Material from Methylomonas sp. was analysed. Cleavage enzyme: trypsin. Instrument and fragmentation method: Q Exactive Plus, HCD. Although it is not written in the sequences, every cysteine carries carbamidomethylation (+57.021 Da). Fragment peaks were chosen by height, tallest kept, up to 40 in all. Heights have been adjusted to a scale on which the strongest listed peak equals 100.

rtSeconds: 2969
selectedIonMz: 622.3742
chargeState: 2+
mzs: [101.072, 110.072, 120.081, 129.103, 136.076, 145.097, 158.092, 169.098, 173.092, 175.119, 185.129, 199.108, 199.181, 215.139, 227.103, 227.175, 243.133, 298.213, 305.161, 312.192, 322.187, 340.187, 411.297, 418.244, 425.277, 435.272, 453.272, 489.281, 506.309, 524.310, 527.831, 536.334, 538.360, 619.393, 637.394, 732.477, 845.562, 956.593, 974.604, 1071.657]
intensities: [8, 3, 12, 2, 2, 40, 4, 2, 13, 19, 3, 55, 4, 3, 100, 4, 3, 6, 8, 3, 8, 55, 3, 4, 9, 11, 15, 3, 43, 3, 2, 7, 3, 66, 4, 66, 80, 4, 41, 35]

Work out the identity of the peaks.
175.119 y(1) +R
322.187 y(2) +F
435.272 y(3) +L
506.309 y(4) +A
619.393 y(5) +I
732.477 y(6) +L
845.562 y(7) +L
974.604 y(8) +E
1071.657 y(9) +P
536.334 y(9)(2+)
173.092 b(2) +TA
158.092 y(1)-NH3
305.161 y(2)-NH3
418.244 y(3)-NH3
489.281 y(4)-NH3
956.593 y(8)-H2O
145.097 a(2)
169.098 int AP
185.129 int IA
199.108 int PE-CO
199.181 int LL-CO
215.139 int EL-CO
227.103 int PE
227.175 int LL
243.133 int EL
298.213 int LIA
340.187 int PEL
411.297 int LLIA
453.272 int PELL
637.394 int PELLIA
120.081 immonium F

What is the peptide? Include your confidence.
TAPELLIALFR - 0.99

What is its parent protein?
Transcription termination/antitermination protein NusA (nusA, A0A177M1I9, Methylomonas methanica), residues 208 to 218 (not unique: other genes encoding it, 1).